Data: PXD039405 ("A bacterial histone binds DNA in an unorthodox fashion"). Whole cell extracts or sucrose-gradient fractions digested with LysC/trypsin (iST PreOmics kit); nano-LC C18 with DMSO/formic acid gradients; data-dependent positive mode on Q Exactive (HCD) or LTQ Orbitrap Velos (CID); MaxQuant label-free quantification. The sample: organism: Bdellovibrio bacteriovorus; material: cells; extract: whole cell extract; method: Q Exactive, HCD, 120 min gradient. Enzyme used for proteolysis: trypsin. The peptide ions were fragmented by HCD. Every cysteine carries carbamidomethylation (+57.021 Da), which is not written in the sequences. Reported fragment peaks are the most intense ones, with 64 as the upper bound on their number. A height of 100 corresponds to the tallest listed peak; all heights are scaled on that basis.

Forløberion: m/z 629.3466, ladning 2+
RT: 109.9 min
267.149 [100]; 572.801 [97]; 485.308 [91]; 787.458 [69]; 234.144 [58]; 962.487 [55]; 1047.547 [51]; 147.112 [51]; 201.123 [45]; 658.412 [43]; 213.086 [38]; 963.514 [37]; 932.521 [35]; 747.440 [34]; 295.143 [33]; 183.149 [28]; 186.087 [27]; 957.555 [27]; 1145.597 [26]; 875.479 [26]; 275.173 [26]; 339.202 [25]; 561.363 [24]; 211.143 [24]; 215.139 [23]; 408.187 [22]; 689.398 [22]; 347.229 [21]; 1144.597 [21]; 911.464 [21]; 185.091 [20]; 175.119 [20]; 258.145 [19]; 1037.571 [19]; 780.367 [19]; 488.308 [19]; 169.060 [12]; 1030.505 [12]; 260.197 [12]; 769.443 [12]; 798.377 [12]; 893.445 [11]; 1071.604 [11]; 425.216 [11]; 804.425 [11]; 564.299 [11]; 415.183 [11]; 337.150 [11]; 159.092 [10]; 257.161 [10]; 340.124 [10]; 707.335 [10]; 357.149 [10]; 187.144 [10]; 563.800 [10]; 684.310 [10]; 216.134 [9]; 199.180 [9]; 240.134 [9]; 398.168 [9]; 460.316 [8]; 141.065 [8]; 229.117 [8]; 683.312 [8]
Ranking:
#1 LPDGQWTLISK (prob. 0.99)
Chemical formula: C58H92N14O17
Calculated mass: 1256.6765 Da
Precursor error: +1.7 ppm
Share of listed intensity explained: 38%
Cleavages seen: 9 of 10
Annotation: y1 = 147.112; y2 = 234.144; y3 = 347.229; y4 = 460.316; y5 = 561.363; y6 = 747.440; y8 = 932.521; y9 = 1047.547; y10 = 1144.597; y10++ = 572.801; b2 = 211.143; b7 = 798.377; b8 = 911.464; y2-H2O = 216.134; y9-NH3 = 1030.505; y10-H2O++ = 563.800; y10-NH3++ = 564.299; b7-H2O = 780.367; b8-H2O = 893.445; a2 = 183.149; int. PDGQ = 398.168; imm W = 159.092; y10 isotope = 1145.597